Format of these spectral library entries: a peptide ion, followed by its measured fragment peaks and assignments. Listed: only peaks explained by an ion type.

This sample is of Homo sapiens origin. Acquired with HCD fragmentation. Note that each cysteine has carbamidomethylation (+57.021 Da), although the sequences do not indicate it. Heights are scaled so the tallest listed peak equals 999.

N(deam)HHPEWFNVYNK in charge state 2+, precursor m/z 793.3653
110.072[457] (imm H)
129.102[436] (y1-H2O)
130.086[179] (y1-NH3)
136.076[253] (imm Y)
147.113[242] (y1)
227.103[165] (internal PE)
253.093[897] (b2)
261.155[444] (y2)
275.125[229] (internal HH)
372.141[793] (b3-H2O)
390.152[999] (b3)
413.183[174] (internal PEW)
424.219[253] (y3)
637.331[151] (y5)
658.314[197] (y10-H2O++)
667.316[202] (y10++)
674.296[160] (internal PEWFN)
773.358[254] (internal PEWFNV)
970.483[176] (y7)
1196.575[996] (y9)
ID confidence: near certain

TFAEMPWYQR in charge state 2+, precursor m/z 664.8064
101.071[103] (imm Q)
102.055[90] (imm E)
120.081[450] (imm F)
136.076[230] (imm Y)
159.091[49] (imm W)
175.119[183] (y1)
201.086[174] (internal AE)
219.113[42] (internal FA)
221.128[999] (a2)
249.123[480] (b2)
320.160[177] (b3)
421.209[39] (a4)
449.206[102] (b4)
466.240[48] (y3)
652.318[43] (y4)
732.345[39] (y5-NH3)
749.372[905] (y5)
880.409[287] (y6)
1009.453[234] (y7)
1080.489[474] (y8)
ID confidence: near certain

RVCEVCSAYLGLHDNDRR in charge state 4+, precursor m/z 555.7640
175.119[257] (y1)
331.219[320] (y2)
406.691[72] (y6++)
416.207[239] (b3)
491.744[649] (y8++)
517.256[164] (a4)
545.249[999] (b4)
548.286[571] (y9++)
616.324[163] (a5)
621.309[70] (y10-NH3++)
629.817[843] (y10++)
644.320[750] (b5)
665.336[405] (y11++)
699.846[73] (y12-H2O++)
700.344[174] (y12-NH3++)
708.853[810] (y12++)
788.865[571] (y13++)
804.349[78] (b6)
873.371[147] (b7-H2O)
891.377[70] (b7)
962.416[369] (b8)
ID confidence: near certain